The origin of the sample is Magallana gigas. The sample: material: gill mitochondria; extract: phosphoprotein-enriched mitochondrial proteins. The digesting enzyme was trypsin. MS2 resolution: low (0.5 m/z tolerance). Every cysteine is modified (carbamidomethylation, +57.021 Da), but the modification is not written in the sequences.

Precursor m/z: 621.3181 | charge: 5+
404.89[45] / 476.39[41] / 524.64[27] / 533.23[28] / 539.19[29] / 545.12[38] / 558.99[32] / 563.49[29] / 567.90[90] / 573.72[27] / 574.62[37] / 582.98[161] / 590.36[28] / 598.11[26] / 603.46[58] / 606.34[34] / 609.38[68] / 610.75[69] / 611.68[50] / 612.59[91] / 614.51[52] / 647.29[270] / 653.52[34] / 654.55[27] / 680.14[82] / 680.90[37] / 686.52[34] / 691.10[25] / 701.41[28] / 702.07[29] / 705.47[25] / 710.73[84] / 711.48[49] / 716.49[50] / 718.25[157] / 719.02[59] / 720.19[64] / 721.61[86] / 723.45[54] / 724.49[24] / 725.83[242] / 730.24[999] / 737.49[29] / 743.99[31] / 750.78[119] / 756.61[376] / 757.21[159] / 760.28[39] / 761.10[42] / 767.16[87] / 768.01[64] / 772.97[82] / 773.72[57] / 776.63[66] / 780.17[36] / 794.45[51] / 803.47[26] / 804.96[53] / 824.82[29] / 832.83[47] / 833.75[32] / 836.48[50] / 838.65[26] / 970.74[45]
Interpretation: SVLHNDGLDNVNCLIDGEKYLVMIDKK
Reliability: 0.90
Other contenders: none
Modified residues: only the fixed ones
Molecular formula: C134H220N36O44S2
Calculated monoisotopic mass: 3101.5526 Da
Precursor mass error: +0.5 ppm
Bond coverage: 5 of 26
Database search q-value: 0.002
Precursor neutral mass: 3101.554 Da
Order not shown by the fragments: S1-G7, N12-K27
What each peak is:
ion	m/z
y19+++	756.61
y16+++	647.29
b11++	582.98
y18+++	718.25
y17+++	680.14
b7	723.45
b8	836.48
b7 M+1	724.49